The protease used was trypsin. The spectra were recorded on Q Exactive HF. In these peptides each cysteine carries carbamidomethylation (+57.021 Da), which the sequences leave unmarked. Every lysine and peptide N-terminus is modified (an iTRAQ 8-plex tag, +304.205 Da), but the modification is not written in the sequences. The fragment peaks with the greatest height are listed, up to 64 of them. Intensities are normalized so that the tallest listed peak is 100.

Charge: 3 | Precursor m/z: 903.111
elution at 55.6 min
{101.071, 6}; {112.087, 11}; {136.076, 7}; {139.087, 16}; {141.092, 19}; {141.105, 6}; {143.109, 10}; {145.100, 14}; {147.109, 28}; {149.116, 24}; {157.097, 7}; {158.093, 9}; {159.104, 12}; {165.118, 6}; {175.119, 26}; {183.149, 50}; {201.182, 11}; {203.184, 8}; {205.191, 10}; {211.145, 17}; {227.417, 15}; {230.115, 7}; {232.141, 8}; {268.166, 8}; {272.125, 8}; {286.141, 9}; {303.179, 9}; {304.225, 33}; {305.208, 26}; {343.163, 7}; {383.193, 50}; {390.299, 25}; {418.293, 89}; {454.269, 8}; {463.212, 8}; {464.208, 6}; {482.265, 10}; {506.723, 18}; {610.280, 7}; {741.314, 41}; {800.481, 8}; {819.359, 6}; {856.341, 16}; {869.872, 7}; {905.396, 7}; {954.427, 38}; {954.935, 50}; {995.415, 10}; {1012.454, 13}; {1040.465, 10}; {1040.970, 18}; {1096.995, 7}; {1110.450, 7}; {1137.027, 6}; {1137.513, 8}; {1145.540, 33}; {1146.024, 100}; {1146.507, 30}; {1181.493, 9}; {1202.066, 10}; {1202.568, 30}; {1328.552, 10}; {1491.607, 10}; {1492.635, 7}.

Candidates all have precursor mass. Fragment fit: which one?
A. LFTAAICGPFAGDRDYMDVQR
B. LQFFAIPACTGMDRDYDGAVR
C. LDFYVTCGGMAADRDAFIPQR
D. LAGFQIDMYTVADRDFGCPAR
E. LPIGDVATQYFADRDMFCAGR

The answer is LPIGDVATQYFADRDMFCAGR, option E. The matched b and y ions number 4 for A, 3 for B, 4 for C, 3 for D and 15 for E.

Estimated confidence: high, 99%
Explained peaks: 101.071 [imm Q], 112.087 [imm R-NH3], 136.076 [imm Y], 158.093 [y1-NH3+], 175.119 [y1+], 232.141 [y2+], 268.166 [internal PIG], 272.125 [internal GDV], 286.141 [internal IGD], 303.179 [y3+], 343.163 [internal GDVA], 383.193 [internal PIGD], 390.299 [a1+], 418.293 [b1+], 463.212 [y4+], 482.265 [internal PIGDV], 506.723 [y8++], 610.280 [y5+], 741.314 [y6+], 800.481 [b5+], 856.341 [y7+], 954.427 [y16++], 954.935 [y16++ 13C], 995.415 [y8-NH3+], 1012.454 [y8+], 1040.465 [y18++], 1040.970 [y18++ 13C], 1096.995 [y19++], 1110.450 [y9-NH3+], 1137.027 [y20-NH3++], 1145.540 [y20++], 1181.493 [y10-NH3+], 1328.552 [y11-NH3+], 1491.607 [y12-NH3+]